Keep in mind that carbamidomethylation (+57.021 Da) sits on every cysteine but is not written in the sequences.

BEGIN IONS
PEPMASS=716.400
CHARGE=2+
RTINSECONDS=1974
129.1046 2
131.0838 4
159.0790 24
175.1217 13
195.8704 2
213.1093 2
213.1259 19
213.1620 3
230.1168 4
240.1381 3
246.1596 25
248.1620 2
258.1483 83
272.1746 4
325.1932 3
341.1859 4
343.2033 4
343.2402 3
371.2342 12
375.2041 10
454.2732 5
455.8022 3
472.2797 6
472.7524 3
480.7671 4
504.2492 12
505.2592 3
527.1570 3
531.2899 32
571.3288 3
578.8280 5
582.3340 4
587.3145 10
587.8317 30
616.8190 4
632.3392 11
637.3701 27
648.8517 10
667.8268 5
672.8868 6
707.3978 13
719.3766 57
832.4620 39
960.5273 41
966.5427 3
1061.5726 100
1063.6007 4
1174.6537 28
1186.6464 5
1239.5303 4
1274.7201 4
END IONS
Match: SAVITQISKEEAR (high)
Calculated monoisotopic mass: 1430.7729 Da
Matched intensity: 87%
Stretches of unproven order: none
Peak annotations: 1061.5726 (y(9)), 258.1483 (b(3)), 719.3766 (y(6)), 960.5273 (y(8)), 832.4620 (y(7)), 531.2899 (y(9)²⁺), 587.8317 (y(10)²⁺), 1174.6537 (y(10)), 637.3701 (y(11)²⁺), 246.1596 (y(2)), 159.0790 (b(2)), 175.1217 (y(1)), 707.3978 (precursor-H2O²⁺), 504.2492 (y(4)), 371.2342 (b(4)), 632.3392 (y(5)), 375.2041 (y(3)), 672.8868 (y(12)²⁺), 472.2797 (b(5)), 454.2732 (b(5)-H2O), 578.8280 (y(10)-H2O²⁺), 1186.6464 (b(11)), 131.0838 (a(2)), 343.2033 (internal-ITQ), 582.3340 (b(6)-H2O), 230.1168 (internal-TQ), 480.7671 (y(8)²⁺), 343.2402 (a(4)), 325.1932 (internal-ITQ-H2O), 213.1620 (internal-VI), 240.1381 (b(3)-H2O)

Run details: The sample is from Homo sapiens. The spectra were recorded with HCD fragmentation.